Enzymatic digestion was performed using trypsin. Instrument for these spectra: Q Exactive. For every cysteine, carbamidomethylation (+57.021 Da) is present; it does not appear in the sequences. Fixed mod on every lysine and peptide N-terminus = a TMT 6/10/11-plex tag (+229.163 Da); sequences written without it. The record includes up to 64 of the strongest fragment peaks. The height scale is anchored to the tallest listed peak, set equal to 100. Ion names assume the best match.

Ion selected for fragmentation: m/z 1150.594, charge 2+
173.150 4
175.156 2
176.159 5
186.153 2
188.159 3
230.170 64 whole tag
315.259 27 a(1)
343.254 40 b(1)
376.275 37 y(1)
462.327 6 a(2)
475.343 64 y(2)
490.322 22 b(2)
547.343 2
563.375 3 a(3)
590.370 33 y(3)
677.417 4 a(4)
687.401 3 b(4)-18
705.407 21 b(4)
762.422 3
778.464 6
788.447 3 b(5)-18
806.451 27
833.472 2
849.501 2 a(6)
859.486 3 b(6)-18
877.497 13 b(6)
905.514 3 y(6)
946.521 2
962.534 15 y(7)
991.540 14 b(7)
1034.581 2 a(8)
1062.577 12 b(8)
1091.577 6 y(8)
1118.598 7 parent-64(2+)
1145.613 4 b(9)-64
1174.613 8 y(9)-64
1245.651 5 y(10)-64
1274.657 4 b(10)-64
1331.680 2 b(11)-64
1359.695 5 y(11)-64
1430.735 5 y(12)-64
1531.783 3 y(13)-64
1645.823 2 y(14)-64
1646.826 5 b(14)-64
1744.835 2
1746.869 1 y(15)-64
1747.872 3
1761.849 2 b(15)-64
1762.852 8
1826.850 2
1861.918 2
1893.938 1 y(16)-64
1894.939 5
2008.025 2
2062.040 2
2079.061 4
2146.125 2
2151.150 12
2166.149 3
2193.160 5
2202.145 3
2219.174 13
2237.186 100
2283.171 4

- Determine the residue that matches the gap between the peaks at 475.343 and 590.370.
  A gap of 115.027 fits aspartate (D), residue mass 115.027.

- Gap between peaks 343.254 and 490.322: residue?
  Here the gap is 147.068, a match for phenylalanine (F) with its residue mass of 147.068.

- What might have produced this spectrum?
  IFTNTANAM[Oxidation]EGVTDDVK, probability 99%

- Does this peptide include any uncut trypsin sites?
  Missed cleavages: none.

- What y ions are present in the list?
  y1, y2, y3, y6, y7 and y8.

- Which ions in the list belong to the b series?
  b1, b2, b4, b6, b7 and b8.

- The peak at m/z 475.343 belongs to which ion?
  You are looking at y(2) at m/z 475.343, which corresponds to the last 2 residues (VK), charge 1+.